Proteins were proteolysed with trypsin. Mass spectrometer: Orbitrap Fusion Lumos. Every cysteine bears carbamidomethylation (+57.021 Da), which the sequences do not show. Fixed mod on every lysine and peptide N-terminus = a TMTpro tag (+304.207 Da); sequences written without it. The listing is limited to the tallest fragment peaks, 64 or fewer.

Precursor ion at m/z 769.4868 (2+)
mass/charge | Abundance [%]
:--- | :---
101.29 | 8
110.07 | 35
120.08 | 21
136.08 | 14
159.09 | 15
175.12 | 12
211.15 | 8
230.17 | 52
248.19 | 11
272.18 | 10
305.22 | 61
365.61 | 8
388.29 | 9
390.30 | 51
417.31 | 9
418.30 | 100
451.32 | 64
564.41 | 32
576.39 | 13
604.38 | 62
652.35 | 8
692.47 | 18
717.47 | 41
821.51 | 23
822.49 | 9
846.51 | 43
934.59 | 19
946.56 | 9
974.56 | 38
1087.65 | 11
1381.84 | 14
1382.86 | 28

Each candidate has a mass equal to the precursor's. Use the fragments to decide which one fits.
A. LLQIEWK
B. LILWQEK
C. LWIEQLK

The answer is LWIEQLK, option C.

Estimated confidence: 99%
Ions assigned: 418.30 b1; 451.32 y1; 604.38 b2; 305.22 tag ion; 390.30 a1; 846.51 b4; 717.47 b3; 974.56 b5; 564.41 y2; 821.51 y4; 934.59 y5; 692.47 y3; 159.09 W immonium; 576.39 a2; 1087.65 b6